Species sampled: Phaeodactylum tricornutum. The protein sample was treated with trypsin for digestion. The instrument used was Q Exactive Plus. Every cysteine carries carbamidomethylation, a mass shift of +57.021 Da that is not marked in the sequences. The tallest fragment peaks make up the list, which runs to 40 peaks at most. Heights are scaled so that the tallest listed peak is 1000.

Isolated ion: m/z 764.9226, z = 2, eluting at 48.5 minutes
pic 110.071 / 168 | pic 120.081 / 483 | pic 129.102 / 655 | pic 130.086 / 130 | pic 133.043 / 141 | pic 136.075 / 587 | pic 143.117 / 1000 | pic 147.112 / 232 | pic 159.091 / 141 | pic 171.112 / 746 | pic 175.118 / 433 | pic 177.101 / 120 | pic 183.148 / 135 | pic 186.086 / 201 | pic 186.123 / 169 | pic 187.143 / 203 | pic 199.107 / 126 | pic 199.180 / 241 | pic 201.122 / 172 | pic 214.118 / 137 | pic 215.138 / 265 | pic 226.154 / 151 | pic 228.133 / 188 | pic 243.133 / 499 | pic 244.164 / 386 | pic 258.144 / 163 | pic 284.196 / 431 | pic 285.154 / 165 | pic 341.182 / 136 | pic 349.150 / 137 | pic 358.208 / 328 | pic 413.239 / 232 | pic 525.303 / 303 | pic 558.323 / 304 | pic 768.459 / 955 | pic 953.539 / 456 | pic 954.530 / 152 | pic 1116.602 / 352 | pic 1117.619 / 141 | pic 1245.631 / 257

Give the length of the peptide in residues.
Residues: 14.

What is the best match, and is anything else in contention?
- AVIEYGQPISLNPK: 99%

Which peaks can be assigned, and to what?
129.102,y1-H2O
130.086,y1-NH3
136.075,imm Y
143.117,a2
147.112,y1
171.112,b2
186.086,int. GQ
201.122,int. IS
215.138,int. IE-CO
226.154,y2-H2O
228.133,int. LN
243.133,int. IE
244.164,y2
284.196,b3
341.182,y3-NH3
349.150,int. YGQ
358.208,y3
413.239,b4
525.303,int. PISLN
558.323,y5
768.459,y7
953.539,y9
1116.602,y10

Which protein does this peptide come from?
Glycerol-3-phosphate o-acyltransferase (GPT1, B7G3Q6), residues 212 to 225.